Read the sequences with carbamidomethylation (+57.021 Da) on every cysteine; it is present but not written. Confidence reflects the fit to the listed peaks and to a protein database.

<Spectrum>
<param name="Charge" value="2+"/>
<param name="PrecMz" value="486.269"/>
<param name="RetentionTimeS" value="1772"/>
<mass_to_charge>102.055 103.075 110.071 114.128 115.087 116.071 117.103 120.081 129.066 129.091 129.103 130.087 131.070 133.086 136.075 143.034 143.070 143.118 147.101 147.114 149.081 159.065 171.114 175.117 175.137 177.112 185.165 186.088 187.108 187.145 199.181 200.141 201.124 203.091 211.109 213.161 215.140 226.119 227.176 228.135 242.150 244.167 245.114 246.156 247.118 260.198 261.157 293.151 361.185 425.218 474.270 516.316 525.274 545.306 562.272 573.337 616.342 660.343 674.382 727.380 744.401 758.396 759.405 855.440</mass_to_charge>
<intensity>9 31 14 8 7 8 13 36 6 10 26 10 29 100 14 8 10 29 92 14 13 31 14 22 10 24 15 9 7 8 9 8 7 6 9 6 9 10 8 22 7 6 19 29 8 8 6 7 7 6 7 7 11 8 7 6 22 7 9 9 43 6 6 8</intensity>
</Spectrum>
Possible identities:
1) VQQAALDAR - 0.99
Monoisotopic mass: 970.5196 Da; Share of listed intensity explained: 20%; Bond coverage: 7 of 8; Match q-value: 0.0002
Annotation:
y1 175.117
a2 200.141
b2-NH3 211.109
b2 228.135
y2 246.156
y3 361.185
y4 474.270
y5 545.306
y6 616.342
y7-NH3 727.380
y7 744.401
y8-NH3 855.440

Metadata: Digestion was done with trypsin. The fragmentation method was HCD, and the measurements were made on Orbitrap Exploris 240.